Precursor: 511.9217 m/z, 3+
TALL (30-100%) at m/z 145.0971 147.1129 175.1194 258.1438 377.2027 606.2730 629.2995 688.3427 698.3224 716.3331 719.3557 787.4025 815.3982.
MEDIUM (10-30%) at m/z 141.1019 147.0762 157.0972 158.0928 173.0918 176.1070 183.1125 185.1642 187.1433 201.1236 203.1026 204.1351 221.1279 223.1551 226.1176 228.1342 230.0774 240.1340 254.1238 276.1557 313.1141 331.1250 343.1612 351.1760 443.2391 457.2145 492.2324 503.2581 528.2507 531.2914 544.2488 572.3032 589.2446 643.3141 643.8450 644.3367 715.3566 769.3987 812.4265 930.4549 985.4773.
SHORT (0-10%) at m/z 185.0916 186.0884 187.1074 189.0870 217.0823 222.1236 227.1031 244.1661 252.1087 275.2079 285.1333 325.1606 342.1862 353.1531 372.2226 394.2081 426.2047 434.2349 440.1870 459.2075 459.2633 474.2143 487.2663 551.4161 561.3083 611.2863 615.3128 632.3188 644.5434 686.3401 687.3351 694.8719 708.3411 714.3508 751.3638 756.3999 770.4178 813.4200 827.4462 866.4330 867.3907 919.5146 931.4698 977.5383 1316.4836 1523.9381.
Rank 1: TANRADSVLNDTEK, probability 0.99
Calculated monoisotopic mass: 1532.7431 Da
Matched intensity: 56%
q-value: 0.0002
From protein: Iron-sulfur cluster biogenesis chaperone, mitochondrial (MMYC01_204400, A0A175WA11)
Stretches of unproven order: T1-A2, N3-R4, A5-D6
Fragment ions:
147.11 → y(1)
276.16 → y(2)
377.20 → y(3)
492.23 → y(4)
606.27 → y(5)
719.36 → y(6)
173.09 → b(2)
443.24 → b(4)
222.12 → b(4)(2+)
629.30 → b(6)
716.33 → b(7)
815.40 → b(8)
258.14 → y(2)-H2O
474.21 → y(4)-H2O
589.24 → y(5)-NH3
351.18 → y(6)-H2O(2+)
615.31 → y(11)-H2O(2+)
708.34 → y(13)-NH3(2+)
426.20 → b(4)-NH3
611.29 → b(6)-H2O
698.32 → b(7)-H2O
145.10 → a(2)
787.40 → a(8)
158.09 → int(AN-CO)
186.09 → int(AN)
187.11 → int(SV)
189.09 → int(DT-CO)
217.08 → int(DT)
228.13 → int(LN)
230.08 → int(ND)
313.11 → int(NDT-H2O)
331.13 → int(NDT)
342.19 → int(ANR)
343.16 → int(LND)
457.21 → int(NRAD)

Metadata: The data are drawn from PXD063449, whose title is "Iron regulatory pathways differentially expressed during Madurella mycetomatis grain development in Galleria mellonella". The material is from Madurella mycetomatis. Sample details: strain: MM55; material: mycelia; treatment: iron limitation; time: 7 days; medium: iron-deplete yeast nitrogen base with glucose and glutamine, pH 6.5; extract: SDS lysate, FASP tryptic digest. The sample was digested using trypsin. Fragment spectra were generated by HCD and measured on Q Exactive.